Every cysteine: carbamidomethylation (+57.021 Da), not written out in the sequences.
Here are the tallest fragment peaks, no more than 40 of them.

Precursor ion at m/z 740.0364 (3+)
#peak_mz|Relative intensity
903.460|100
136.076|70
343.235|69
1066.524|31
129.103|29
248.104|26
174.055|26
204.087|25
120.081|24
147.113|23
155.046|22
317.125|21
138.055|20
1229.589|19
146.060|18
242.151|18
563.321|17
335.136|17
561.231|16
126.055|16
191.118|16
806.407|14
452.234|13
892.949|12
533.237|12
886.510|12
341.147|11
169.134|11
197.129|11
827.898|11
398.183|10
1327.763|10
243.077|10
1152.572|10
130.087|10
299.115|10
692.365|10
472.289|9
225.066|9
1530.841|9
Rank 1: GW(+3.99)SVLQADKYYPNEGYPVK
ID confidence: 0.90
Calculated mass: 2217.0742 Da | Error: +5.9 ppm | Matched intensity: 69% | Backbone bonds with an ion: 11 of 18 | Precursor neutral mass: 2217.087 Da
Peaks accounted for:
129.103 → y1-H2O
130.087 → y1-NH3
136.076 → imm Y
147.113 → y1
169.134 → PV-CO internal
197.129 → PV internal
242.151 → LQ internal
248.104 → b2
317.125 → b3-H2O
335.136 → b3
341.147 → PNE internal
343.235 → y3
452.234 → y8 2+
561.231 → PNEGY internal
563.321 → y5
692.365 → y6
806.407 → y7
827.898 → y14-NH3 2+
892.949 → y15 2+
903.460 → y8
1066.524 → y9
1152.572 → b10
1229.589 → y10

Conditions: Protein digestion was performed with trypsin. Instrument: Orbitrap Fusion Lumos, HCD.